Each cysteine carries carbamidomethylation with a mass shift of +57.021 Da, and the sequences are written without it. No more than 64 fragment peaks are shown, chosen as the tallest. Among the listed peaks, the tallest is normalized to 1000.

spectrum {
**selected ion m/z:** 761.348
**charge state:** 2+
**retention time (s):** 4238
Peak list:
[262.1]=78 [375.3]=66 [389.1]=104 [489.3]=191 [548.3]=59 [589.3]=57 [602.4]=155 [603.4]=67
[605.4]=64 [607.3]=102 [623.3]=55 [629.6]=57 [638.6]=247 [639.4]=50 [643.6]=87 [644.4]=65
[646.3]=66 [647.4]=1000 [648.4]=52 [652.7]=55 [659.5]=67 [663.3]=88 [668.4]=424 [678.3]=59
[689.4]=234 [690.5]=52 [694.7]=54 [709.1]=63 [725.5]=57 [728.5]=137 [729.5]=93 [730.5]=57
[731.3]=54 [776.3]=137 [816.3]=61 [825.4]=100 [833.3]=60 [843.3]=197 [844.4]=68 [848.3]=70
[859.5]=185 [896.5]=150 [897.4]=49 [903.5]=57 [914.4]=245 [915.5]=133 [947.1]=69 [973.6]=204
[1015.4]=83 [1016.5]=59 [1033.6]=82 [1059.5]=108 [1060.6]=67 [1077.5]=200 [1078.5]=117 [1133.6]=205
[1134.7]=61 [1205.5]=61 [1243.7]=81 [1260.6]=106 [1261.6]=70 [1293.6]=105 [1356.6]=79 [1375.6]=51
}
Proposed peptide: DICCNLGSLNIDK - 90%
Mods: only the fixed ones
Elemental formula: C61H104N18O23S2
Cleavages seen: 11 of 12
Precursor neutral mass: 1520.681 Da
Residues the ladder does not order: D1-I2
Fragment matches: 262.1 (y2+); 375.3 (y3+); 389.1 (b3+); 489.3 (y4+); 602.4 (y5+); 603.4 (y5+ isotope); 638.6 (y11-H2O++); 646.3 (b5-NH3+); 647.4 (y11++); 663.3 (b5+); 689.4 (y6+); 690.5 (y6+ isotope); 728.5 (y7-H2O+); 776.3 (b6+); 816.3 (b7-NH3+); 833.3 (b7+); 859.5 (y8+); 903.5 (b8-NH3+); 973.6 (y9+); 1015.4 (b9-H2O+); 1033.6 (b9+); 1133.6 (y10+); 1134.7 (y10+ isotope); 1260.6 (b11+); 1261.6 (b11+ isotope); 1293.6 (y11+); 1375.6 (b12+)

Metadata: Species in the dataset: Mesomycoplasma hyopneumoniae 232 and Mycoplasma feriruminatoris. The sample: strain: 232; material: cells; medium: Hayflick medium without glucose with 0.5% sodium pyruvate; time: 48 h growth. The peptides result from digestion with trypsin. The mass spectrometer used was LTQ Orbitrap Velos, with CID as the fragmentation method. Fragment tolerance: 0.5 m/z.